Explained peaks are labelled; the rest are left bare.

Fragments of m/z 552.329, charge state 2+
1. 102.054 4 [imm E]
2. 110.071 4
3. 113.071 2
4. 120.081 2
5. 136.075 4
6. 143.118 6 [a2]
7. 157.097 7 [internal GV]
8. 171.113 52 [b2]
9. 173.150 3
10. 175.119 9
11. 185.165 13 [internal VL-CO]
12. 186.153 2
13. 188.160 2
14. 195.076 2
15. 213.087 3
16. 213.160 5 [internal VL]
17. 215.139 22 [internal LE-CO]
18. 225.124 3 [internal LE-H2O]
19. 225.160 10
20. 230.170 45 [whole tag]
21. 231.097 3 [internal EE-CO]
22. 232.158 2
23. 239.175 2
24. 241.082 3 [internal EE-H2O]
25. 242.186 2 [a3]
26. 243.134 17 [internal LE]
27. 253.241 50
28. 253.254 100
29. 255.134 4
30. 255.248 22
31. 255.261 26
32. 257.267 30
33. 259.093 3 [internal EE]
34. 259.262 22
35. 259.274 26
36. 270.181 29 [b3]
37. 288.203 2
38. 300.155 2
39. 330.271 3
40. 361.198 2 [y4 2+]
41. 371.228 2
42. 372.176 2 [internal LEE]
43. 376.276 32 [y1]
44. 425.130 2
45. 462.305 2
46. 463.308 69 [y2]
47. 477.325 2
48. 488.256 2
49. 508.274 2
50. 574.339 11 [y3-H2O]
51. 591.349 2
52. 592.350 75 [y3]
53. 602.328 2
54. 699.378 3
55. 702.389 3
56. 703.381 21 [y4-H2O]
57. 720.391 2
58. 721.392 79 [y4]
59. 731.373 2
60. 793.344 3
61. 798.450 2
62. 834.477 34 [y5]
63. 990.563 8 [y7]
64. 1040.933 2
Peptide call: IGVLEESK[+229.1629] 0.99
Modified residues: a TMT 6/10/11-plex tag on K8
Chemical formula: C46[13C]4H87N10[15N]O16
Matched intensity: 60%
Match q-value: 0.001
Organism: Mytilus galloprovincialis
Observed mass: 1102.643 Da
Order not fixed by the main ion series: none

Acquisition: Sample from Mytilus galloprovincialis. Conditions of this sample: material: oocytes; multiplexed conditions: seawater control, DMSO 1.5 M, ethylene glycol 1.5 M, each cryoprotectant with flash freezing or monitored slow freezing; fraction: 1. The peptides result from digestion with trypsin. The peptides were measured on LTQ Orbitrap Elite.